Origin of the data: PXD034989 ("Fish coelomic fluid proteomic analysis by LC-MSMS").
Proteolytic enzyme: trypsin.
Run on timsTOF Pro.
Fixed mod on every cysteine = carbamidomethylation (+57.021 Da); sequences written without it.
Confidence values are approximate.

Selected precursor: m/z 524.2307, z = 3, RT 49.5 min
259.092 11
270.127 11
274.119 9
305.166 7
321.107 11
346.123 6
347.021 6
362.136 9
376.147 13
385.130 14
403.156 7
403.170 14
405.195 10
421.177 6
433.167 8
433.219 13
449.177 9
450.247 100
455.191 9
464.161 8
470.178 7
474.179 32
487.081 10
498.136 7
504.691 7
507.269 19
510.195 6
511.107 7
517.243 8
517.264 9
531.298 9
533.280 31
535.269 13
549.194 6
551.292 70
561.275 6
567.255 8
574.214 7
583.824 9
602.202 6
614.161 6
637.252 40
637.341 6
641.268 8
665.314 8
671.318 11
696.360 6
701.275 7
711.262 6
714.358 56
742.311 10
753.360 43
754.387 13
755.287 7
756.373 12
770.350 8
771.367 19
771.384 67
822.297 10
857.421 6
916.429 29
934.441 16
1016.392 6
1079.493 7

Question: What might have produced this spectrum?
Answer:
1) SEEQYYGYTGAFR - secure

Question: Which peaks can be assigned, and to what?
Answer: 450.247 y4 | 551.292 y5 | 714.358 y6 | 771.384 y7 | 934.441 y8 | 346.123 b3 | 474.179 b4 | 637.252 b5 | 305.166 y2-NH3 | 433.219 y4-NH3 | 533.280 y5-H2O | 696.360 y6-H2O | 753.360 y7-H2O | 916.429 y8-H2O | 1079.493 y9-H2O | 259.092 internal-EE | 455.191 internal-QYY